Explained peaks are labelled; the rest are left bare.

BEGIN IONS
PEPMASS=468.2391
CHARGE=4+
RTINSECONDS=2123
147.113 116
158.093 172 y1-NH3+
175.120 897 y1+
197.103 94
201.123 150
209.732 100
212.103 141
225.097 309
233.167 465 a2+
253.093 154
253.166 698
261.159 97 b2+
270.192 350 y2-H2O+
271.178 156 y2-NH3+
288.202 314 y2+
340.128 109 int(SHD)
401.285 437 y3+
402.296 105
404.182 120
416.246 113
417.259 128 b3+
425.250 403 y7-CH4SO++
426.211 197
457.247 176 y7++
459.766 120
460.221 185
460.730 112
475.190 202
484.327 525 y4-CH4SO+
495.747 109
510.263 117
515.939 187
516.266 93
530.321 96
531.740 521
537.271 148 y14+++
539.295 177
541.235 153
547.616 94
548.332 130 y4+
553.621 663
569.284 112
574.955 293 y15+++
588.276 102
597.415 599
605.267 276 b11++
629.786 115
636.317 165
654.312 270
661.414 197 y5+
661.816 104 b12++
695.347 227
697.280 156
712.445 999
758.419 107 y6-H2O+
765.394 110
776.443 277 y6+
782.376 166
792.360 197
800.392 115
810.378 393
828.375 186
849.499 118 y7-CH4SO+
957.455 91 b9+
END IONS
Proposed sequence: FLRPGD(-h2o)DSSHDLM(ox)LLR, probability 0.20; FLRPGDD(-h2o)SSHDLM(ox)LLR, probability 0.20; FLRPGDDS(-h2o)SHDLM(ox)LLR, probability 0.20; FLRPGDDSS(-h2o)HDLM(ox)LLR, probability 0.20
Protein: Prostate-specific antigen (KLK3, P07288)
Species: Homo sapiens

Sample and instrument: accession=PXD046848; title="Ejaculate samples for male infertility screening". Sample organism: Homo sapiens. Sample details: material: seminal plasma; clinical group: healthy normozoospermic fertile. Cleavage enzyme: trypsin. The peptides were measured on Q Exactive HF.